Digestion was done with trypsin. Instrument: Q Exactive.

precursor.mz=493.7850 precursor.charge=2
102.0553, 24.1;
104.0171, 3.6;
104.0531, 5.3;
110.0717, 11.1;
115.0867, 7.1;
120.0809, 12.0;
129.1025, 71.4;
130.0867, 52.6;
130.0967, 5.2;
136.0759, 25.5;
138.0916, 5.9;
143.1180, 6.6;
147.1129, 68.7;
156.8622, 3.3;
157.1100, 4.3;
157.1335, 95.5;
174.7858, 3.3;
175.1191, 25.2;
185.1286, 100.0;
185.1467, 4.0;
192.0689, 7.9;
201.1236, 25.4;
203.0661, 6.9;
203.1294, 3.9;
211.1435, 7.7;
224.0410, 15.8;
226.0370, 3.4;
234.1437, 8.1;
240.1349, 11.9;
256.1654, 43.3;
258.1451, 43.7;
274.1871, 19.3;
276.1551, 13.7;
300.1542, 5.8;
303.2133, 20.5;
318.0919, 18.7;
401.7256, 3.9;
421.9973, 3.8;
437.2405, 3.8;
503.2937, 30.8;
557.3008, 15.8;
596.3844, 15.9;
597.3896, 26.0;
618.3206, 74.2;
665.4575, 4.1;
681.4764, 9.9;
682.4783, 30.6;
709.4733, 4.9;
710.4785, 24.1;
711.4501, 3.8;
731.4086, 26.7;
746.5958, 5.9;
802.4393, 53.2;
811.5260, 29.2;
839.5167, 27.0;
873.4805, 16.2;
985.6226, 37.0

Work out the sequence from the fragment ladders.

Precursor m/z = 493.7850, charge = 2+, neutral mass = 985.555 Da.

y ladder (C-terminus first), start = water + proton (19.018):
y1 175.1191: +156.1013 = R
y2 303.2133: +128.0942 = K
y4 503.2937: +200.0804 = a mass that would fit A + E, or C + P
y5 618.3206: +115.0269 = D
y6 731.4086: +113.0880 = L/I
y7 802.4393: +71.0307 = A
y8 873.4805: +71.0412 = A
The whole peptide (MH+) lies 113.08 above the last y ion, matching L/I

The b-ion series, read from the N-terminus, with a start of 1.007 (one proton):
b2 185.1286: +184.1213 = a mass that would fit A + L/I
b3 256.1654: +71.0368 = A

What the steps support is LAALD(200.0804 Da)KR; they leave the rest open. Any L could be I.

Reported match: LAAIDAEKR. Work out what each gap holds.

The gap of 200.0804 is AE, calculated 200.080.
Its calculated mass is 985.556 Da, and the precursor gives 985.555.

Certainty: 99%
What each peak is: 185.1286 = b2, 157.1335 = a2, 618.3206 = y5, 802.4393 = y7, 256.1654 = b3, 503.2937 = y4, 731.4086 = y6, 175.1191 = y1, 102.0553 = immonium E, 303.2133 = y2, 873.4805 = y8, 300.1542 = int(AID), 157.1100 = y1-H2O, 401.7256 = y7²⁺, 437.2405 = y8²⁺